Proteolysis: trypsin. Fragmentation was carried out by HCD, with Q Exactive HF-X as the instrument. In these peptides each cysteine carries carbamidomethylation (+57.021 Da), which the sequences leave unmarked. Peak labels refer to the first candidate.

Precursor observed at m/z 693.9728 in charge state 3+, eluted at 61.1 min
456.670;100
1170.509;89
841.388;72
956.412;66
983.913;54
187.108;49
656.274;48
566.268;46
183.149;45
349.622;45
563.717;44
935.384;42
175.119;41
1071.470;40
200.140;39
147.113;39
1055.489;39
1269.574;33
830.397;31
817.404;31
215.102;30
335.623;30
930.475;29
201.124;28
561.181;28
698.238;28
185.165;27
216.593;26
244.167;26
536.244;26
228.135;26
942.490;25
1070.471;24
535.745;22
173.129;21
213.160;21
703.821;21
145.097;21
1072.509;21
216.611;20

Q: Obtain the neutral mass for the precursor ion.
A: Using (m/z − 1.00728) × 3, the mass is 2078.897 Da.

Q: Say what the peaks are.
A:
175.119  y1 +R
566.268  y4 +NNY
841.388  y6 +FQ
956.412  y7 +D
1055.489  y8 +V
1170.509  y9 +D
1269.574  y10 +V
703.821  y11++ +H
935.384  y15++
983.913  y16++ +P
656.274  y16+++
183.149  a2
561.181  internal-PCDGM
698.238  internal-PCDGMH

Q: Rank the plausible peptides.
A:
1. IPCDGMHVDVDFQNNYR - 99%